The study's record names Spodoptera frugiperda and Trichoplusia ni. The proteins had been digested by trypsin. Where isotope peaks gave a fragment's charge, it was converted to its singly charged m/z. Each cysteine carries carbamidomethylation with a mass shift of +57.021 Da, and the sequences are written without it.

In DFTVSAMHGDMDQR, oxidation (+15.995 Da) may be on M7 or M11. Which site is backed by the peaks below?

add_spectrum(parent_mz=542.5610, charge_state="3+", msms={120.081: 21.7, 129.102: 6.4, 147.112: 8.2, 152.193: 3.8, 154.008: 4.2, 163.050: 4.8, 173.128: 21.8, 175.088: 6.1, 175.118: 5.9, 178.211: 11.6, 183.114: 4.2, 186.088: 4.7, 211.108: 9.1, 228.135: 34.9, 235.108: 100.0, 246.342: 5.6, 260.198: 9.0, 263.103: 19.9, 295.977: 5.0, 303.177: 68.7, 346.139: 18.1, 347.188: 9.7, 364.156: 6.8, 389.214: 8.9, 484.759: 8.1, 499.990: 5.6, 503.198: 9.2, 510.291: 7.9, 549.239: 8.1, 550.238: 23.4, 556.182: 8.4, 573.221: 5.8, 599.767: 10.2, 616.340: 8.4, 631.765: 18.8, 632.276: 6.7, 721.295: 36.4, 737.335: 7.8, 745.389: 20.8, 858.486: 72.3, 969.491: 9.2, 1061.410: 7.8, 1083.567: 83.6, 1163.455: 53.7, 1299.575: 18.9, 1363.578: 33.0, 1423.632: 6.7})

There is a fit between y4 at 549.239 and y6 at 721.295 and M7, and none between y4 at 549.239 and y6 at 721.295 and M11. DFTVSAM[+15.9949]HGDMDQR, with M7 as the site.

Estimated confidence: 99%
Ion assignments: 235.108 a2; 303.177 y2; 1163.455 y10; 721.295 y6; 1363.578 y12; 120.081 Imm-F; 263.103 b2; 1299.575 y12-CH4SO; 631.765 y11^2; 346.139 b3-H2O; 599.767 y11-CH4SO^2; 503.198 y8^2; 549.239 y4; 364.156 b3; 175.118 y1; 573.221 y10-H2O^2